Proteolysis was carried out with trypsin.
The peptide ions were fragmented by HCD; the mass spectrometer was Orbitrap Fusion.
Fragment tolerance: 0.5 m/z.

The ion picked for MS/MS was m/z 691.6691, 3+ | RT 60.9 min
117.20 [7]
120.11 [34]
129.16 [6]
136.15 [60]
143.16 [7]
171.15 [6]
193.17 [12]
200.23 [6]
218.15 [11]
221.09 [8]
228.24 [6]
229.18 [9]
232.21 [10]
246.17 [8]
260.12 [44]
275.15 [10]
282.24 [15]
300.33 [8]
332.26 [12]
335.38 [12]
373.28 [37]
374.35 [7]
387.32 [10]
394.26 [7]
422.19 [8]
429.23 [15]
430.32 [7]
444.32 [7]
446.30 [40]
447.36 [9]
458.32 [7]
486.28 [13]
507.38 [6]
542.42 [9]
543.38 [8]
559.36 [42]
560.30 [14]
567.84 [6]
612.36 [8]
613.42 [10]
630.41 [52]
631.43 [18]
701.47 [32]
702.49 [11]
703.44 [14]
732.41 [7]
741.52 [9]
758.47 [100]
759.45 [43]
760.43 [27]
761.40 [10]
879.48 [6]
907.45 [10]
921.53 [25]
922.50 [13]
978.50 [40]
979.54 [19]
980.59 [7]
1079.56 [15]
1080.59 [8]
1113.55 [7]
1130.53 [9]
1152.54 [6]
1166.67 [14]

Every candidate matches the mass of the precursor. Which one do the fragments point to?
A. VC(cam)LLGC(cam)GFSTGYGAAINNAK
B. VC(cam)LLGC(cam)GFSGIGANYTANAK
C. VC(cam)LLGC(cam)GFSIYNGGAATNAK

A
Matched fragment ions of the b and y series: 19 for A, 11 for B and 11 for C.

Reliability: 99%
Marked peaks: y(2) +AK at 218.15, y(3) +N at 332.26, y(4) +N at 446.30, y(5) +I at 559.36, y(6) +A at 630.41, y(7) +A at 701.47, y(8) +G at 758.47, y(9) +Y at 921.53, y(10) +G at 978.50, y(11) +T at 1079.56, y(12) +S at 1166.67, b(2) +VC(cam) at 260.12, b(3) +L at 373.28, b(4) +L at 486.28, b(6) +GC(cam) at 703.44, b(11) at 1152.54, y(1)-H2O at 129.16, y(2)-H2O at 200.23, y(4)-NH3 at 429.23, y(5)-NH3 at 542.42, y(6)-H2O at 612.36, y(6)-NH3 at 613.42, y(8)-NH3 at 741.52, b(11)-H2O^2+ at 567.84, a(2) at 232.21, a(4) at 458.32, a(7) at 732.41, a(8) at 879.48, b(8) or y(18)^2+ at 907.45, imm. F at 120.11, imm. Y at 136.15, b(3) M+1 at 374.35, y(4) M+1 at 447.36, y(5) M+1 at 560.30, y(6) M+1 at 631.43, y(7) M+1 at 702.49, y(8) M+1 at 759.45, y(9) M+1 at 922.50, y(10) M+1 at 979.54, y(11) M+1 at 1080.59